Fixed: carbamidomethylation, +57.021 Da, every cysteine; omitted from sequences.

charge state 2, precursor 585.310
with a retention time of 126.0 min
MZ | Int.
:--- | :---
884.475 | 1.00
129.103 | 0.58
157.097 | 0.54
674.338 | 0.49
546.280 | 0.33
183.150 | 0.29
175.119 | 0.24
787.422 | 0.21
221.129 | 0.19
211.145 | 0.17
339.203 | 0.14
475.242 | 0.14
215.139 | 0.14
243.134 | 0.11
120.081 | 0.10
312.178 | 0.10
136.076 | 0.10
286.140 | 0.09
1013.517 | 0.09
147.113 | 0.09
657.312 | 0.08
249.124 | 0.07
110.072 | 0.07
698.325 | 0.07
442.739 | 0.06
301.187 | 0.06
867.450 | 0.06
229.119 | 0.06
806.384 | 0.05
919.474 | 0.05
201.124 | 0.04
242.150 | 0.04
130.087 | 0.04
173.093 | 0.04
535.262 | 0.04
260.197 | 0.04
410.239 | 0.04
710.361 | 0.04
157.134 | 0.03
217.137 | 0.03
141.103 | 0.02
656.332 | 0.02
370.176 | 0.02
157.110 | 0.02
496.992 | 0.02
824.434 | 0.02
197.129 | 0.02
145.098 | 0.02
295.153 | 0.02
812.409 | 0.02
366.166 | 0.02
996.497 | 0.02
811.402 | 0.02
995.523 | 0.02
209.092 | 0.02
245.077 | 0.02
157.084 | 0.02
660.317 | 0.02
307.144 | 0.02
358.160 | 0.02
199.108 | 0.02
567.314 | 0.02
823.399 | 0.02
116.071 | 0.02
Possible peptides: {"[Carbamyl]-LEPLQAYHR": "confident"}
Formula: C52H80N16O15
Share of listed intensity explained: 75%
Bond coverage: 8 of 8
Organism: Homo sapiens
Observed mass: 1168.605 Da
Order taken from the database: none
Annotation: [(175.119, "y1 +R"), (312.178, "y2 +H"), (475.242, "y3 +Y"), (546.280, "y4 +A"), (674.338, "y5 +Q"), (787.422, "y6 +L"), (884.475, "y7 +P"), (442.739, "y7(2+)"), (1013.517, "y8 +E"), (157.097, "b1 +[Carbamyl]-L"), (286.140, "b2 +E"), (157.110, "y1-18"), (295.153, "y2-17"), (657.312, "y5-17"), (867.450, "y7-17"), (996.497, "y8-17"), (129.103, "a1"), (183.150, "int(PL-28)"), (211.145, "int(PL)"), (242.150, "int(LQ)"), (339.203, "int(PLQ)"), (410.239, "int(PLQA)"), (710.361, "int(PLQAYH)"), (110.072, "H immonium"), (136.076, "Y immonium")]

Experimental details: The analysed material came from Homo sapiens. Experimental condition: strain: HEK293T; material: cells; method: Q Exactive, data-dependent MS/MS. The proteins were cleaved with trypsin. Frag. method: HCD.